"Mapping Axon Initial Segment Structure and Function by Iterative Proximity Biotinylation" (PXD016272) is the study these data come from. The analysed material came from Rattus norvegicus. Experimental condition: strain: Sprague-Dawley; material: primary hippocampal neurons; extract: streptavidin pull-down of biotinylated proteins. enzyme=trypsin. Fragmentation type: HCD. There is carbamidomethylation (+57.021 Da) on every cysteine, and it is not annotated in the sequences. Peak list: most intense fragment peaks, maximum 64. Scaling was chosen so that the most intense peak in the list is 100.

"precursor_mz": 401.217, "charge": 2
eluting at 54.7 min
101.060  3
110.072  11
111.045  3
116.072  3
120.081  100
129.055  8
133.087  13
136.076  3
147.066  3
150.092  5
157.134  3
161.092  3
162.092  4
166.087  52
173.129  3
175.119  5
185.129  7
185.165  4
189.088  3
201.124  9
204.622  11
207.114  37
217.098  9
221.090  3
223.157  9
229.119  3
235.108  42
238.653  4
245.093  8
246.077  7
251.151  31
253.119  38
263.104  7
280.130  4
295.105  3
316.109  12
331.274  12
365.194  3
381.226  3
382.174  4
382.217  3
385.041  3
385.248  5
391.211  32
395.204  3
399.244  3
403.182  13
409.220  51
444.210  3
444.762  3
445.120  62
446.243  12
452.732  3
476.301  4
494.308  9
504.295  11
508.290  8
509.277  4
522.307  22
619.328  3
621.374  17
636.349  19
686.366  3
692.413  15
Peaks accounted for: 166.087 y1+ +F, 280.130 y2+ +N, 251.151 b2+ +HL, 409.220 b4+ +GT, 522.307 b5+ +L, 636.349 b6+ +N, 263.104 y2-NH3+, 391.211 b4-H2O+, 504.295 b5-H2O+, 619.328 b6-NH3+, 223.157 a2+, 381.226 a4+, 494.308 a5+, 385.248 int. LGTL, 110.072 immonium H, 120.081 immonium F
Match: HLGTLNF (highly likely)
Modified residues: none | Calculated mass: 800.4181 Da | Matched intensity: 46% | Cleavages seen: 4 of 6 | Protein: V-type proton ATPase 116 kDa subunit a 1 (Atp6v0a1, P25286) | Position in protein: 668-674 | Species: Rattus norvegicus | Precursor neutral mass: 800.419 Da | Residues the ladder does not order: H1-L2, G3-T4